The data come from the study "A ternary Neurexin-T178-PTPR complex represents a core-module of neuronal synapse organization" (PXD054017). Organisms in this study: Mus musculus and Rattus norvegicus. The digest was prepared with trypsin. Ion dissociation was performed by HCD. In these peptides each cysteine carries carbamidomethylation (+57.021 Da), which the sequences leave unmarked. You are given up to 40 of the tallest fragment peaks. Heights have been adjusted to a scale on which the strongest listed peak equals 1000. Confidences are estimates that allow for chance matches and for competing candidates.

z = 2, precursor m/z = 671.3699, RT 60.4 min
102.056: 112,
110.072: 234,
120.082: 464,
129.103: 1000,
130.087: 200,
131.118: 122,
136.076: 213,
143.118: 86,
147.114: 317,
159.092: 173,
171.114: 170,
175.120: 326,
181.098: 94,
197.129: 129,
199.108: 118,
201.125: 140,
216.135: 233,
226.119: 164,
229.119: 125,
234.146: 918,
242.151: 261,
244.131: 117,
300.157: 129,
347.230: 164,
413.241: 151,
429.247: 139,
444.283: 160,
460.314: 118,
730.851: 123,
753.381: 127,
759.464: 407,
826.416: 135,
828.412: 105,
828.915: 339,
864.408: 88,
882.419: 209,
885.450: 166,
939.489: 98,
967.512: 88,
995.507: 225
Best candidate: [-17.0265]-QDLDKGLELISK
Confidence: 99%
Precursor mass error: +4.8 ppm
Intensity explained: 53%
Bonds covered: 7 of 11
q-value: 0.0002
Neutral mass: 1340.725 Da
Order not shown by the fragments: Q1-D4, G6-L7
Ion assignments:
  102.056 Imm-E
  129.103 y1-H2O
  130.087 y1-NH3
  147.114 y1
  216.135 y2-H2O
  234.146 y2
  300.157 int. GLE
  347.230 y3
  413.241 int. GLEL
  444.283 y8++
  460.314 y4
  753.381 b7
  759.464 y7
  864.408 b8-H2O
  882.419 b8
  967.512 a9
  995.507 b9